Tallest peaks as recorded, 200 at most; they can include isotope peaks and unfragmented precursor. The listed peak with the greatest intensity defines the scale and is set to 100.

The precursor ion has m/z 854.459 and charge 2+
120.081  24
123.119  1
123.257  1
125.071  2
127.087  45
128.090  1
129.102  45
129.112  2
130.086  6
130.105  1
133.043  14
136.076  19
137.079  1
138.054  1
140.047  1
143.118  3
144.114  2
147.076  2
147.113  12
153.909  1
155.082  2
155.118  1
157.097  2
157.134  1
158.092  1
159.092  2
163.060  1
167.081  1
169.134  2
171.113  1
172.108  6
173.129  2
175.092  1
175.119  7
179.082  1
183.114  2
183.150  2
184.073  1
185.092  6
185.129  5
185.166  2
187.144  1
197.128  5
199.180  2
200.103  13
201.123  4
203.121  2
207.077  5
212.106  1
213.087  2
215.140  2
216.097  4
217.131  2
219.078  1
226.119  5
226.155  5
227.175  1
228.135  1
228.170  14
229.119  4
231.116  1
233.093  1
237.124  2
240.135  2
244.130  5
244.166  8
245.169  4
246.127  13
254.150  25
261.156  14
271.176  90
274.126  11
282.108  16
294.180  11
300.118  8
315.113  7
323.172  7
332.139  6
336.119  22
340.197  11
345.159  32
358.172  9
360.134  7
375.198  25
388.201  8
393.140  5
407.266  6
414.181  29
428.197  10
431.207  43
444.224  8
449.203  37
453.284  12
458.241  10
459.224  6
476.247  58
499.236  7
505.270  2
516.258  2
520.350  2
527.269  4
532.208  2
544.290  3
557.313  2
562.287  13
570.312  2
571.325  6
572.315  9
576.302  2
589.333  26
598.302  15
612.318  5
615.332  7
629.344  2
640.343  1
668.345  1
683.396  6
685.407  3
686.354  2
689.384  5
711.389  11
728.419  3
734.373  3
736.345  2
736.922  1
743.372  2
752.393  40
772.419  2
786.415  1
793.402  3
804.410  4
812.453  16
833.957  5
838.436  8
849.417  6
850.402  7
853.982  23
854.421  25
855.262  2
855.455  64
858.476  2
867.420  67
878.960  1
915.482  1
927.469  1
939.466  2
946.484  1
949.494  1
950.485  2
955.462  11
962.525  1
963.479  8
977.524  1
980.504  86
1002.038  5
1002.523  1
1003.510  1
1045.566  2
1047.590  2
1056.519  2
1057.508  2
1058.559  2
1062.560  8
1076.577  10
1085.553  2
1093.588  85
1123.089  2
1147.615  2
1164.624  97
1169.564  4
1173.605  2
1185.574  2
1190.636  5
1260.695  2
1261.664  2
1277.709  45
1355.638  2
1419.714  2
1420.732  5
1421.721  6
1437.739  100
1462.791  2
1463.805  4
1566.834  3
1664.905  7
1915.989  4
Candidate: VK[+43.0058]C[+57.0215]LALLDYLTNNK (prob. 75%); or [+43.0058]-VKC[+57.0215]LALLDYLTNNK (prob. 10%)
The peaks do not settle the modification site.
Source protein: Vitellogenin (NEMVEDRAFT_v1g205229, A7S177)
Position in protein: 46-59
Protein's organism: Nematostella vectensis
Peak labels (first sequence):
147.113	y1
261.156	y2
375.198	y3
476.247	y4
589.333	y5
752.393	y6
867.420	y7
980.504	y8
1093.588	y9
1164.624	y10
1277.709	y11
1437.739	y12
271.176	b2
431.207	b3
544.290	b4
615.332	b5
728.419	b6
129.102	y1-H2O
130.086	y1-NH3
244.130	y2-NH3
358.172	y3-NH3
459.224	y4-NH3
571.325	y5-H2O
849.417	y7-H2O
963.479	y8-NH3
254.150	b2-NH3
414.181	b3-NH3
527.269	b4-NH3
598.302	b5-NH3
711.389	b6-NH3
157.134	int. LA-CO
185.129	int. LA
187.144	int. LT-CO
197.128	int. LT-H2O
199.180	int. LL-CO
201.123	int. LD-CO
215.140	int. LT
216.097	int. TN
227.175	int. LL
229.119	int. LD
332.139	int. K[+43.0058]C[+57.0215]
345.159	int. C[+57.0215]LA
458.241	int. C[+57.0215]LAL
516.258	int. K[+43.0058]C[+57.0215]LA
133.043	imm. C(cam)
136.076	imm. Y
130.105	y1-H2O isotope
137.079	imm. Y isotope

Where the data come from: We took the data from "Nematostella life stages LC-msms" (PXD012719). Species of origin: Nematostella vectensis. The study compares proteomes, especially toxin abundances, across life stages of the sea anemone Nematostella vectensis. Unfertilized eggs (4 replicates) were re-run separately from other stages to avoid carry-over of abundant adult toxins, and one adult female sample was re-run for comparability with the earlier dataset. Digest: trypsin. The data come from Q Exactive. Fragment m/z values are singly charged equivalents where a charge could be assigned, and as recorded otherwise.